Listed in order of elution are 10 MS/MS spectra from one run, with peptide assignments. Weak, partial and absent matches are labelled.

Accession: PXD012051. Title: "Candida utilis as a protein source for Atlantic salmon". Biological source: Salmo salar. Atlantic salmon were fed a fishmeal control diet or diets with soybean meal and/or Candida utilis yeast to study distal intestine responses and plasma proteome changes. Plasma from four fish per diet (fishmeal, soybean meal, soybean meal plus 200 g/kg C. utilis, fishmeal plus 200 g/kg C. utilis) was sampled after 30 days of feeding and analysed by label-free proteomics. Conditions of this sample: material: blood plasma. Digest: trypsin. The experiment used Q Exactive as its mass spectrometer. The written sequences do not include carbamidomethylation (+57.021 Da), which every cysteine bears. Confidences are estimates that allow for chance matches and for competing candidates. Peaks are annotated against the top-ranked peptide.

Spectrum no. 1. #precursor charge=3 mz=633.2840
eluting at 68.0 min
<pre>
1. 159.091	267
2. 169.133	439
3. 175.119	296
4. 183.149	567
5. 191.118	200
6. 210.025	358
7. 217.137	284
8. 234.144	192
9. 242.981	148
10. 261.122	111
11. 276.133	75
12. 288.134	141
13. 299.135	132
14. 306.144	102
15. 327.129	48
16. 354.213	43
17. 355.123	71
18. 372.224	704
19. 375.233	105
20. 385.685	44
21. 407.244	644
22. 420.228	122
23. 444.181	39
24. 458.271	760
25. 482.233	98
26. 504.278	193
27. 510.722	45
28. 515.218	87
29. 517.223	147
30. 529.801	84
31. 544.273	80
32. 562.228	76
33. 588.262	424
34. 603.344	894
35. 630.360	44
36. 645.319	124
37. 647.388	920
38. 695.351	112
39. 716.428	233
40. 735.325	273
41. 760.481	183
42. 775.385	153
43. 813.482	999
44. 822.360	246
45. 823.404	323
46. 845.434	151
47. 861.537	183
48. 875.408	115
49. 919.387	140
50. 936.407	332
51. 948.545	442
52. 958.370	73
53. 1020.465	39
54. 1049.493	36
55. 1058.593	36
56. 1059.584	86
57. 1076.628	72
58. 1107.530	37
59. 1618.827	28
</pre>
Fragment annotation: 234.144 (y2 +SK), 517.223 (y5 +D(-h2o)GE), 588.262 (y6 +A), 735.325 (y7 +F), 822.360 (y8 +S), 936.407 (y9 +N), 1049.493 (y10 +I), 562.228 (b5), 919.387 (y9-NH3), 159.091 (imm(W))
Candidate peptides:
1. GKCDTWTINSFAD(-h2o)GESK, more likely than not, 70%
2. GKCDTWTINSFADGE(-h2o)SK, less likely, 20%
The site of the modification is ambiguous.

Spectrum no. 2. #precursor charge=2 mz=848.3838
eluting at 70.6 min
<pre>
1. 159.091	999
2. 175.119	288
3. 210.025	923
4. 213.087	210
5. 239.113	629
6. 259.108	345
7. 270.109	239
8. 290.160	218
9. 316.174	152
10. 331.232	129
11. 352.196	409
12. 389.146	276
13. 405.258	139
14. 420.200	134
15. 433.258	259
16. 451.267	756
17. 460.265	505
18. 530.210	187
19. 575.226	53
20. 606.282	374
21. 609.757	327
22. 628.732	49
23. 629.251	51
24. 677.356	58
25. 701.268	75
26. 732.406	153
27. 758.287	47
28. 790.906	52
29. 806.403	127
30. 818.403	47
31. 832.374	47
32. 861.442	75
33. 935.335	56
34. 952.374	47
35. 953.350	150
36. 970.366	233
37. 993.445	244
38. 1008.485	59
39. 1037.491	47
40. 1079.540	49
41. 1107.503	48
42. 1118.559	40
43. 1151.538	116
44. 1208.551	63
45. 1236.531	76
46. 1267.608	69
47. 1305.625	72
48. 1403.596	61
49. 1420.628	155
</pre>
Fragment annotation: 239.113 (b2 +HT), 352.196 (b3 +I), 451.267 (b4 +V), 677.356 (b6 +PE), 1037.491 (b10), 1151.538 (b11 +N), 1208.551 (b12 +G), 1305.625 (b13 +P), 1420.628 (b14 +D), 433.258 (b4-H2O), 1403.596 (b14-NH3), 270.109 (int GPD), 530.210 (int PESTD), 159.091 (imm(W))
Candidate peptides:
1. HTIVPESTDGNGPDWA, almost certain, 99%
Mass error: -0.3 ppm
Residues whose order the peaks leave open: H1-T2, P5-E6, S7-G10, W15-A16

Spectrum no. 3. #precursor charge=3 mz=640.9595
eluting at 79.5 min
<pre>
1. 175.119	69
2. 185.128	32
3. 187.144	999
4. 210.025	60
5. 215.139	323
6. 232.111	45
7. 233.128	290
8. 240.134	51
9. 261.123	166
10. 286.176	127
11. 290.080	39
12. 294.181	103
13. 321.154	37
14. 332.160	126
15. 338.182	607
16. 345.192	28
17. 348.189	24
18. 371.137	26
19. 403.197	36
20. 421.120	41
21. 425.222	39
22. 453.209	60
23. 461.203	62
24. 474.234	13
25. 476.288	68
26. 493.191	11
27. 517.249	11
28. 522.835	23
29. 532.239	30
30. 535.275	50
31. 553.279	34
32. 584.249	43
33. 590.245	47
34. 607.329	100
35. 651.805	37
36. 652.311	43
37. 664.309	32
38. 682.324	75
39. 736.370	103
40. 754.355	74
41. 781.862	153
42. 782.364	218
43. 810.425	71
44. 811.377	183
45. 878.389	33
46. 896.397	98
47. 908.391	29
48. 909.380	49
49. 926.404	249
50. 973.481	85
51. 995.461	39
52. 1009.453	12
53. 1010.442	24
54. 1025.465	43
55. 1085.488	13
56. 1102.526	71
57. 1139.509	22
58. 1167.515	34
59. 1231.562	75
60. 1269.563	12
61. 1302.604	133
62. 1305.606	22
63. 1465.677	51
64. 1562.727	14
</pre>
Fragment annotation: 175.119 (y1 +R), 338.182 (y2 +Y), 453.209 (y3 +D), 584.249 (y4 +M), 754.355 (y6 +IG), 811.377 (y7 +G), 926.404 (y8 +N(deam)), 1025.465 (y9 +V), 476.288 (b4), 607.329 (b5 +M), 736.370 (b6 +E), 896.397 (b7 +C), 995.461 (b8 +V), 1167.515 (b10 +N(deam)G), 321.154 (y2-NH3), 908.391 (y8-H2O), 909.380 (y8-NH3), 345.192 (b3-H2O), 878.389 (b7-H2O), 348.189 (int AYL), 421.120 (int MEC)
Candidate peptides:
1. KAYLMECVN(deam)GIGMDYR, almost certain, 99%
Mass error: -0.7 ppm
Residues whose order the peaks leave open: K1-L4, I11-G12

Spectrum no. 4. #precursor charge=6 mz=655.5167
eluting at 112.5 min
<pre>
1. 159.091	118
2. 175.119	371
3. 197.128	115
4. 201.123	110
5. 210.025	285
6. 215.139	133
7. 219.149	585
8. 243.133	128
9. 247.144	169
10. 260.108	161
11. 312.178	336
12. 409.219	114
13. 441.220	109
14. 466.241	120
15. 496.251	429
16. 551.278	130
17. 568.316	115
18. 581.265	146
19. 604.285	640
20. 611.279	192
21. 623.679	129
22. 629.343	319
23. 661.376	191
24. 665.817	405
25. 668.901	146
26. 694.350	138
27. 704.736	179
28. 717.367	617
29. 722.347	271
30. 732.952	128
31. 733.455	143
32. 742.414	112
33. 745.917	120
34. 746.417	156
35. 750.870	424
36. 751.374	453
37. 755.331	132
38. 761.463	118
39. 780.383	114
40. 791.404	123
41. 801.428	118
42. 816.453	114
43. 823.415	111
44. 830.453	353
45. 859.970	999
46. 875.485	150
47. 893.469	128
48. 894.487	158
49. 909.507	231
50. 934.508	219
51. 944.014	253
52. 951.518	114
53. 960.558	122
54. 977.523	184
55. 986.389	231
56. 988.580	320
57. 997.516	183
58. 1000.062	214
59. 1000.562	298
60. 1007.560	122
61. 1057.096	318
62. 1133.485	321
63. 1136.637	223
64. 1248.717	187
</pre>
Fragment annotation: none
Candidate peptides: unassigned

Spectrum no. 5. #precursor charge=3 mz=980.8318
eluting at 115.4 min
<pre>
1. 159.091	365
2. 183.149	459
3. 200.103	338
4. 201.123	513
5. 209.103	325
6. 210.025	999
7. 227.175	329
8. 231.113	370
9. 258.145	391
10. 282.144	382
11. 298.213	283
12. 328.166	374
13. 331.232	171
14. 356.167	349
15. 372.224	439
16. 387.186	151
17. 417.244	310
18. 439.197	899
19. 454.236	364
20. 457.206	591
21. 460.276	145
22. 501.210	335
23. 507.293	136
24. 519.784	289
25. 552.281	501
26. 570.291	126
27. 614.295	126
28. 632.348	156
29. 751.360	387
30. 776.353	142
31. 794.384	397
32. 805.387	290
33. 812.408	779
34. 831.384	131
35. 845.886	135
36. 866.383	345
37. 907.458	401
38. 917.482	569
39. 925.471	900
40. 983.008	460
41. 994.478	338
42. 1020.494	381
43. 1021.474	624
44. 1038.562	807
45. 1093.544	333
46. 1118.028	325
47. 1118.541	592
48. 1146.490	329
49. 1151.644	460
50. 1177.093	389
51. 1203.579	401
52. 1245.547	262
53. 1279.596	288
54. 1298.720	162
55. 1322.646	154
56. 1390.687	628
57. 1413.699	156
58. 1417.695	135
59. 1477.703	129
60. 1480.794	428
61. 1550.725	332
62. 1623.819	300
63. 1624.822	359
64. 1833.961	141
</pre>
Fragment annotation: 417.244 (y4), 1413.699 (y13), 1623.819 (y15 +PL), 812.408 (y15++), 1833.961 (y17 +PI), 917.482 (y17++), 983.008 (b18++), 258.145 (y2-NH3), 457.206 (b4-H2O), 570.291 (b5-H2O), 1624.822 (y15 13C)
Candidate peptides:
1. EPFTLSEAVMPIPLPERGEDLAEAAQK via the M+2 peak, about even, 60%

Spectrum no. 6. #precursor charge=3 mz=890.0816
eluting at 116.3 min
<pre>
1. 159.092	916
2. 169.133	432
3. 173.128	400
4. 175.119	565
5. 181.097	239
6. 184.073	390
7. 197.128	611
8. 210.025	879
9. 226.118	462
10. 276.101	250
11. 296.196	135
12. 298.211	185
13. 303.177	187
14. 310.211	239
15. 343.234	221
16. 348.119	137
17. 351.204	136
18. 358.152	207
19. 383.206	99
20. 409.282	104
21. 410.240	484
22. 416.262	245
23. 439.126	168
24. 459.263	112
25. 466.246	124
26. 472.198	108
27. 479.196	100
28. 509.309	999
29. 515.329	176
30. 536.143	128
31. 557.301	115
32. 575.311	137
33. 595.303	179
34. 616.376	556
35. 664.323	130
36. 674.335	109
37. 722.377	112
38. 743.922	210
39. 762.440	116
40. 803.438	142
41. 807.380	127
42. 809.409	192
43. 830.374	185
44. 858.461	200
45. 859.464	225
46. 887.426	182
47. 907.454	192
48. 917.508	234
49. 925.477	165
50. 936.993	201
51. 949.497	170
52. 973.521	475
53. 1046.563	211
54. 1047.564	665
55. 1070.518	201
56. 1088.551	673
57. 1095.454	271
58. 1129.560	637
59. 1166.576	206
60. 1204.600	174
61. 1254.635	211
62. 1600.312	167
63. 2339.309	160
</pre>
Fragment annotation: 175.119 (y1 +R), 303.177 (y2 +Q), 416.262 (y3 +I), 515.329 (y4 +V), 616.376 (y5 +T), 973.521 (y9), 1088.551 (y10 +D), 310.211 (int PVL), 358.152 (int GGGW), 409.282 (int PVLV), 439.126 (int YCD), 159.092 (imm(W))
Candidate peptides:
1. VDQEPVLVYCDMEDGGGWTVIQR via the M+2 peak, highly likely, 90%
Residues whose order the peaks leave open: V1-E13, G15-W18

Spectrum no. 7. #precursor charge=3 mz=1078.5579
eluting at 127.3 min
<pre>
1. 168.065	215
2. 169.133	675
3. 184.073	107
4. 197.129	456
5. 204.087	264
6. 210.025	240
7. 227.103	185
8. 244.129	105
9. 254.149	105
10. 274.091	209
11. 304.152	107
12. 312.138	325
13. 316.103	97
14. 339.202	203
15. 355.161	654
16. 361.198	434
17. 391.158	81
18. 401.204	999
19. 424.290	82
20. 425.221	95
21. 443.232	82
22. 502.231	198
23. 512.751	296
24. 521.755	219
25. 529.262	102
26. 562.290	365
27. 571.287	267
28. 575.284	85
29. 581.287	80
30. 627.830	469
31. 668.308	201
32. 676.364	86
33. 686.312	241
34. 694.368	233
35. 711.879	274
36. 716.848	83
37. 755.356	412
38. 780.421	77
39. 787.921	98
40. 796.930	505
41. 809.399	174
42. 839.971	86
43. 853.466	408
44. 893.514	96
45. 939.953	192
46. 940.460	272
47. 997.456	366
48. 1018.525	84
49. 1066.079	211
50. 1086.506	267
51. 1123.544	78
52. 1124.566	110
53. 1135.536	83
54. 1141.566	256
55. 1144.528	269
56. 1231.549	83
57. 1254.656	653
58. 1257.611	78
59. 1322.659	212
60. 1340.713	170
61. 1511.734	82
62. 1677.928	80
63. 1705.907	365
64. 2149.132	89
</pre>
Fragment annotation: 304.152 (y3 +VGE), 401.204 (y4 +P), 529.262 (y5 +Q), 755.356 (y7 +PE), 1086.506 (y10 +PSF), 521.755 (b10++), 1141.566 (b11 +V), 571.287 (b11++), 1254.656 (b12 +L), 627.830 (b12++), 676.364 (b13++ +P), 711.879 (b14++ +A), 796.930 (b16++ +LG), 1705.907 (b17 +L), 853.466 (b17++), 1511.734 (y14-NH3), 512.751 (b10-H2O++), 1123.544 (b11-H2O), 1124.566 (b11-NH3), 562.290 (b11-H2O++), 787.921 (b16-H2O++), 1066.079 (b21-NH3++), 169.133 (int PV-CO), 197.129 (int PV), 227.103 (int PE), 254.149 (int PVG), 339.202 (int PALG), 355.161 (int PEQ), 443.232 (int LPMT), 502.231 (int FPEQ), 686.312 (int PSFPEQ)
Candidate peptides:
1. SHHPPQGTVTVLPALGLPMTLPSFPEQPVGE, highly likely, 90%
Mass error: -2.2 ppm
Residues whose order the peaks leave open: S1-T10, L15-G16, P18-L21, P22-F24, P25-E26, V29-E31

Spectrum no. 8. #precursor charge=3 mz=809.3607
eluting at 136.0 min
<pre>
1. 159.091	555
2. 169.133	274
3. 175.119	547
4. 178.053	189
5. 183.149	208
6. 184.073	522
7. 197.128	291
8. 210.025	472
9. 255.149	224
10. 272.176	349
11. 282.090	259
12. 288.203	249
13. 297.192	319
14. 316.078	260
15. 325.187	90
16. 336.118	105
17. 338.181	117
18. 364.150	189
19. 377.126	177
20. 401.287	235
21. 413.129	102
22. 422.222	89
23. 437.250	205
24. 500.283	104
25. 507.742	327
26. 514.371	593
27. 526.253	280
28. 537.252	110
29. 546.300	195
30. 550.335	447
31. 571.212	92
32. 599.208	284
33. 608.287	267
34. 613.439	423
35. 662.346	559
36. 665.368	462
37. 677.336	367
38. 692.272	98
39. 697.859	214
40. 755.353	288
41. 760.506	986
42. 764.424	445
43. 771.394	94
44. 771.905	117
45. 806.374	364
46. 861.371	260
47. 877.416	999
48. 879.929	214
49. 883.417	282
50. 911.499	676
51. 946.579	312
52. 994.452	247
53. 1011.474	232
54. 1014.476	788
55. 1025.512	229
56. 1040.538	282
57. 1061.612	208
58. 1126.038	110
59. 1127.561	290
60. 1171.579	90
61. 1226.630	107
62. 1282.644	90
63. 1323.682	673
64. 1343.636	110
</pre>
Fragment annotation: 175.119 (y1 +R), 338.181 (y2 +Y), 437.250 (y3 +V), 550.335 (y4 +I), 665.368 (y5 +D), 764.424 (y6 +V), 911.499 (y7 +F), 1040.538 (y8 +E), 1171.579 (y9 +M), 1343.636 (y11 +GD), 692.272 (b6), 377.126 (b3-H2O)
Candidate peptides:
1. CSFPEALDYGDMEFVDIVYR, almost certain, 99%
Mass error: -0.2 ppm
Residues whose order the peaks leave open: C1-A6, L7-Y9, G10-D11

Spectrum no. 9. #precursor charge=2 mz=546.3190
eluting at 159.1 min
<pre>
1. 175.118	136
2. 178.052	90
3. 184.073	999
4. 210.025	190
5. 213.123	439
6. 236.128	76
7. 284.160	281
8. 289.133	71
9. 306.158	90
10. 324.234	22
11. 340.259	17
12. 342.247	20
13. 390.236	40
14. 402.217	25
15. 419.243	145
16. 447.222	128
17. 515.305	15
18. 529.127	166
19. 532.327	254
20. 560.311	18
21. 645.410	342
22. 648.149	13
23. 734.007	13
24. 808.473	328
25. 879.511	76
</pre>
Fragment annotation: 175.118 (y1 +R), 306.158 (y2 +M), 419.243 (y3 +L), 532.327 (y4 +I), 645.410 (y5 +L), 808.473 (y6 +Y), 879.511 (y7 +A), 213.123 (b2 +(fo)-LA), 284.160 (b3 +A), 447.222 (b4 +Y), 560.311 (b5 +L), 289.133 (y2-NH3), 402.217 (y3-NH3), 515.305 (y4-NH3), 340.259 (int LIL), 390.236 (int YLI)
Candidate peptides:
1. (fo)-LAAYLILMR, highly likely, 90%
Mass error: +2.3 ppm
Residues whose order the peaks leave open: L1-A2

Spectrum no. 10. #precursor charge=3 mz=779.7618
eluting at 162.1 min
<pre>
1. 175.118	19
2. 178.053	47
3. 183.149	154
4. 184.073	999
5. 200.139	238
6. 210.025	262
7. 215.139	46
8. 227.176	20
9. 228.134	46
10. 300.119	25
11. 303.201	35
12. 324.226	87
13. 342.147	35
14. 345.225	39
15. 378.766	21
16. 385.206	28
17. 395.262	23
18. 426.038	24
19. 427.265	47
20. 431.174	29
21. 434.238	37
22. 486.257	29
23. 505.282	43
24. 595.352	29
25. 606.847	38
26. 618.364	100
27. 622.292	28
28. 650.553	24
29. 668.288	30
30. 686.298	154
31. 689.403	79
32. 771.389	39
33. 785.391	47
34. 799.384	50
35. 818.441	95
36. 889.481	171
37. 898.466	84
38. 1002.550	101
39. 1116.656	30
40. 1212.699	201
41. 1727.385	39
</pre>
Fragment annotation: 303.201 (y3 +GVK), 434.238 (y4 +M), 505.282 (y5 +A), 618.364 (y6 +L), 689.403 (y7 +A), 818.441 (y8 +E), 889.481 (y9 +A), 1002.550 (y10 +I), 1212.699 (y12 +PL), 606.847 (y12++), 228.134 (b2 +NL), 200.139 (a2), 300.119 (int PDS), 324.226 (int PLI), 385.206 (int GDLV), 395.262 (int PLIA)
Candidate peptides:
1. NLPDSTLGDLVPLIAEALAMGVK, highly likely, 90%
Mass error: -1.1 ppm
Residues whose order the peaks leave open: N1-L2, P3-V11, P12-L13, G21-K23